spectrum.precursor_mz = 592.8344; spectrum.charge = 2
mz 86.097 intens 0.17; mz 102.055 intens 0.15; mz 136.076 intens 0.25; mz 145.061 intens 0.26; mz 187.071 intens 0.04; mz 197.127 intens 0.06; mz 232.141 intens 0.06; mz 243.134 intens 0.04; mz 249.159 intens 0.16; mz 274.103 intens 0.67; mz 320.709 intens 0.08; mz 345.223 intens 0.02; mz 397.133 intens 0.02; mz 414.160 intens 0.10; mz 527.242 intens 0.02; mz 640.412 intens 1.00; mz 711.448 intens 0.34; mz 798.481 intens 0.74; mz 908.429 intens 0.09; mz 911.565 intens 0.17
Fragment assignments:
86.097	immonium L/I
102.055	immonium E
145.061	b2
187.071	int GE
197.127	int PV
232.141	y2
243.134	int EL
274.103	b3
320.709	y6^2+
345.223	y3
527.242	b6-H2O
640.412	y6
711.448	y7
798.481	y8
911.565	y9
Peptide call: SGELSAPVVIGR [99%]
Calculated mass: 1183.6561 Da; Explained intensity: 86%; Bond coverage: 7 of 11; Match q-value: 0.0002; From protein: Urocanate hydratase (hutU, Q88CZ6); Protein positions: 431-442; Taxon: Pseudomonas putida; Precursor neutral mass: 1183.654 Da; Residues whose order the peaks leave open: S1-G2, P7-V9, G11-R12

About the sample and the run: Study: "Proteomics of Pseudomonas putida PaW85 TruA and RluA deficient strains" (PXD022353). Organism: Pseudomonas putida KT2440. Conditions of this sample: strain: PaW85 (KT2440 isogenic); material: whole cells; genotype: wild type; medium: M9 glucose + casamino acids; time: mid-log phase. Digestion protease: trypsin. MS/MS acquired on LTQ Orbitrap XL.